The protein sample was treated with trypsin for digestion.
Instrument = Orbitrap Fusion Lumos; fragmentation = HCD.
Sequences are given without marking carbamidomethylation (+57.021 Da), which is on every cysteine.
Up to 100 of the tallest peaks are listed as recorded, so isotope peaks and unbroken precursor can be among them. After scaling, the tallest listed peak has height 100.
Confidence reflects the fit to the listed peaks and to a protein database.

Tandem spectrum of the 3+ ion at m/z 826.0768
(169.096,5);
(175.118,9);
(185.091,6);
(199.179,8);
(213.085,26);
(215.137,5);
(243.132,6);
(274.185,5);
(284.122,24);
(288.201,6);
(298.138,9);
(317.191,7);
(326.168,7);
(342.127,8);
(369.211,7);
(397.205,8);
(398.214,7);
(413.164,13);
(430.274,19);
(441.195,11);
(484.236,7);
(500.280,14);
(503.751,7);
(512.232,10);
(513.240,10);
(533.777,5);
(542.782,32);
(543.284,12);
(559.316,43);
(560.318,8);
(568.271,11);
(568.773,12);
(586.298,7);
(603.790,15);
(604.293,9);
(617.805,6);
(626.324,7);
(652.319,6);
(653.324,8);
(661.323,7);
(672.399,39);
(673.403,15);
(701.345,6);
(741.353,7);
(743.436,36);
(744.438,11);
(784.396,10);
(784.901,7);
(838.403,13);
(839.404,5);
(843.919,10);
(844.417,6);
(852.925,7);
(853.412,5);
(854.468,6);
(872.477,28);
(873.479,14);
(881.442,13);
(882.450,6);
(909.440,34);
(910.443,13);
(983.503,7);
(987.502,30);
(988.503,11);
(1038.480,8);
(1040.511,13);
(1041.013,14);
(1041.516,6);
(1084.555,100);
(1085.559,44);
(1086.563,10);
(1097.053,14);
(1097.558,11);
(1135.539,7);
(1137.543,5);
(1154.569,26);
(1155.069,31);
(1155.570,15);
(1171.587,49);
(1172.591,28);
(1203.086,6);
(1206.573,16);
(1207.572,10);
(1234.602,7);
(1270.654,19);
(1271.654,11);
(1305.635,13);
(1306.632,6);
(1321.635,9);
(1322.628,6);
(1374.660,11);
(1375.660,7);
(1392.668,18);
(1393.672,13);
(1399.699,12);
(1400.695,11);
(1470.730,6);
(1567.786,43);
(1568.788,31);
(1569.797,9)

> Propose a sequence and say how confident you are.
APDLDLFHPAEVSPDEAIELAAR - 99%

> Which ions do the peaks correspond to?
169.10	b2
175.12	y1
185.09	internal SP
213.09	internal PD
215.14	internal IE-CO
243.13	internal IE
284.12	b3
298.14	internal PAE
317.19	y3
326.17	internal PDL
342.13	internal PDE
369.21	a4
397.21	b4
398.21	internal LFH
413.16	internal PDEA
430.27	y4
441.20	internal PDLD
484.24	a5
503.75	b9++
512.23	b5
513.24	internal DLFH
533.78	y10-H2O++
542.78	y10++
543.28	y10++ 13C
559.32	y5
560.32	y5 13C
586.30	y11++
603.79	b11++
604.29	b11++ 13C
653.32	b12++
672.40	y6
673.40	y6 13C
701.35	internal PDLDLF
743.44	y7
744.44	y7 13C
784.40	y15++
784.90	y15++ 13C
843.92	y16-H2O++
844.42	y16-H2O++ 13C
852.93	y16++
854.47	y8-H2O
872.48	y8
873.48	y8 13C
881.44	a8
882.45	a8 13C
909.44	b8
910.44	b8 13C
987.50	y9
988.50	y9 13C
1040.51	y19++
1041.01	y19++ 13C
1041.52	y19++ 13C2
1084.56	y10
1085.56	y10 13C
1086.56	y10 13C2
1097.05	y20++
1097.56	y20++ 13C
1154.57	y21++
1155.07	y21++ 13C
1155.57	y21++ 13C2
1171.59	y11
1172.59	y11 13C
1203.09	y22++
1206.57	b11
1207.57	b11 13C
1270.65	y12
1271.65	y12 13C
1305.64	b12
1306.63	b12 13C
1374.66	b13-H2O
1375.66	b13-H2O 13C
1392.67	b13
1393.67	b13 13C
1399.70	y13
1400.70	y13 13C
1470.73	y14
1567.79	y15
1568.79	y15 13C
1569.80	y15 13C2

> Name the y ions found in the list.
y1, y3, y4, y5, y6, y7, y8, y9, y10, y11, y12, y13, y14, y15, y16, y19, y20, y21 and y22.